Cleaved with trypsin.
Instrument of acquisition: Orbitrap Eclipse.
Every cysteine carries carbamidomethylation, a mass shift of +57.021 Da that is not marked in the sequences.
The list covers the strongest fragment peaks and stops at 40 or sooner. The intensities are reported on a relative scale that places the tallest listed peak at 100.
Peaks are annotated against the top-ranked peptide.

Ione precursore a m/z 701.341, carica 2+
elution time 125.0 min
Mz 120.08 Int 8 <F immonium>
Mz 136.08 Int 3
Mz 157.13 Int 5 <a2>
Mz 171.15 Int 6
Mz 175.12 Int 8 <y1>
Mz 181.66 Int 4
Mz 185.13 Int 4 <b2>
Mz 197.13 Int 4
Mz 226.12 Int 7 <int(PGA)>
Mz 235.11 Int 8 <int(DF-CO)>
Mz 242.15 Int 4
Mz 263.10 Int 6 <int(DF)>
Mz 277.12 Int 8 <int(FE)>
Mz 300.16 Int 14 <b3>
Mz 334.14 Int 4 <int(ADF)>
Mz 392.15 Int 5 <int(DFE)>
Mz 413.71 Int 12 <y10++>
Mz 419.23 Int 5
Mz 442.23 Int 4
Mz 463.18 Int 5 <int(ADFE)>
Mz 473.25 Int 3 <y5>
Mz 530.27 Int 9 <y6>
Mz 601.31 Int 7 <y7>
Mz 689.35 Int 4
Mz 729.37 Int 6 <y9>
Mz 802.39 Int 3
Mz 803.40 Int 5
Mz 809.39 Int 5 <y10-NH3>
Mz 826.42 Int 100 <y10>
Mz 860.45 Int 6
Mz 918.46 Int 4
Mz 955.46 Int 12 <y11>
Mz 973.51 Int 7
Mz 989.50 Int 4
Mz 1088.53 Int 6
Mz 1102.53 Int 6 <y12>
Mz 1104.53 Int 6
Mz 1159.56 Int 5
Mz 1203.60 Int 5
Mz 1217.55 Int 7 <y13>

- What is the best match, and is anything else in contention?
  LADFEPGAAGPGGSR
Posterior probability: 0.99
Competing matches: none